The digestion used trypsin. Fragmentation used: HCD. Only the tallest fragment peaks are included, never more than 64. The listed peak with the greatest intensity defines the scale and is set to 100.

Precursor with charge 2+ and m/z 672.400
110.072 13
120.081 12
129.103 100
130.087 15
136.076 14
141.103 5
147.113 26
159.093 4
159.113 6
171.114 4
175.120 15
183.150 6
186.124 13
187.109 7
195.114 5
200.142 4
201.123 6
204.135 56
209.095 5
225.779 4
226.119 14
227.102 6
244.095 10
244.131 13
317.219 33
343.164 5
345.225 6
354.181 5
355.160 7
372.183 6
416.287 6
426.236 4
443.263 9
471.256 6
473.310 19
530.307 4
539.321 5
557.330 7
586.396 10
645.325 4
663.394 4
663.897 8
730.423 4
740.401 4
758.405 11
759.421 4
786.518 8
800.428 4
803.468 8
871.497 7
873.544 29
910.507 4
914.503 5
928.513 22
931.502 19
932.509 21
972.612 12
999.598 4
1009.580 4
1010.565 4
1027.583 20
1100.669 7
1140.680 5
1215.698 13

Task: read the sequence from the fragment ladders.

The precursor's neutral mass is 1342.785 Da, given m/z 672.400 and charge 2+.

The y ladder begins at 19.018 (water plus a proton) and is read from the C-terminus:
y1 147.113: +128.095 = K
y2 204.135: +57.022 = G
y3 317.219: +113.084 = L/I
y4 416.287: +99.068 = V
y5 473.310: +57.023 = G
y6 586.396: +113.086 = L/I
y8 786.518: +200.122 = possibly L/I + S, or T + V (order not shown)
y9 873.544: +87.026 = S
y10 972.612: +99.068 = V
y11 1100.669: +128.057 = Q
y12 1215.698: +115.029 = D
Step from the last y ion to MH+: 128.09 = K

b ladder as read from the N-terminus, with a proton (1.007) as the base:
b2 244.131: +243.124 = possibly D + K, or R + S (order not shown)
b4 471.256: +227.125 = possibly A + R, or L/I + N, or Q + V (order not shown)
b6 645.325: +174.069 = possibly S + S
b7 758.405: +113.080 = L/I
b8 871.497: +113.092 = L/I
b9 928.513: +57.016 = G
b10 1027.583: +99.070 = V
From the final b ion to the whole peptide (MH+ minus water): 298.20 = unidentified residues

Given the precursor mass, the b ion at 645.325 and the y ion at 786.518 break bonds that are 87.04 apart: S

The peptide that matches is KDQVSSLLGVLGK, with a calculated mass of 1342.782 Da. The ladders do not distinguish L from I.

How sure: confident, 99%
Ions assigned: 129.103 is y1-H2O | 130.087 is y1-NH3 | 147.113 is y1 | 171.114 is LG internal | 186.124 is y2-H2O | 187.109 is y2-NH3 | 201.123 is SL internal | 204.135 is y2 | 226.119 is b2-H2O | 227.102 is b2-NH3 | 244.095 is DQ internal | 244.131 is b2 | 317.219 is y3 | 343.164 is DQV internal | 354.181 is b3-H2O | 355.160 is b3-NH3 | 416.287 is y4 | 443.263 is a4 | 471.256 is b4 | 473.310 is y5 | 586.396 is y6 | 645.325 is b6 | 663.394 is prec-H2O++ | 740.401 is b7-H2O | 758.405 is b7 | 786.518 is y8 | 871.497 is b8 | 873.544 is y9 | 910.507 is b9-H2O | 928.513 is b9 | 972.612 is y10 | 1009.580 is b10-H2O | 1010.565 is b10-NH3 | 1027.583 is b10 | 1100.669 is y11 | 1215.698 is y12